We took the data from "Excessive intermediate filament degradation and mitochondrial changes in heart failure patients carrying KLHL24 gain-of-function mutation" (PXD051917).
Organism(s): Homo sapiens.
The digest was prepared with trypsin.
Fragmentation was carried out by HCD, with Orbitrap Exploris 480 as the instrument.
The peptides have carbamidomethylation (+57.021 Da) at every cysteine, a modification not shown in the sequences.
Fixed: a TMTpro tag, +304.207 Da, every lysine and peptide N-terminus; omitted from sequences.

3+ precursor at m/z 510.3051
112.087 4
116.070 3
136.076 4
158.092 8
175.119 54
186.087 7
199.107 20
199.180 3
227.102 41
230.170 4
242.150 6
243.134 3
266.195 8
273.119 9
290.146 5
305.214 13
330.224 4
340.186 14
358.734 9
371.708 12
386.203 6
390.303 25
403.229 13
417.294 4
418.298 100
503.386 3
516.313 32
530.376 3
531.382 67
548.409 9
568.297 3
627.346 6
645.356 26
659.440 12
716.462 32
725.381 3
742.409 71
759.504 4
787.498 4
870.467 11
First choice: ILQGAPEILDR
ID confidence: secure, 99%
Elemental formula: C62[13C]7H118N16[15N]2O20
Precursor error: -0.7 ppm
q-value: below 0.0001
Protein's organism: Homo sapiens
Measured neutral mass: 1527.893 Da
Stretches of unproven order: none
Matched peaks: 112.087 [immonium R-NH3], 158.092 [y(1)-NH3], 175.119 [y(1)], 186.087 [internal QG], 199.107 [internal PE-CO], 227.102 [internal PE], 242.150 [internal LQ], 243.134 [internal EI], 273.119 [y(2)-NH3], 290.146 [y(2)], 305.214 [cleaved tag], 340.186 [internal PEI], 371.708 [y(6)²⁺], 386.203 [y(3)-NH3], 390.303 [a(1)], 403.229 [y(3)], 418.298 [b(1)], 503.386 [a(2)], 516.313 [y(4)], 531.382 [b(2)], 568.297 [internal PEILD], 627.346 [y(5)-H2O], 645.356 [y(5)], 659.440 [b(3)], 716.462 [b(4)], 725.381 [y(6)-NH3], 742.409 [y(6)], 759.504 [a(5)], 787.498 [b(5)], 870.467 [y(8)]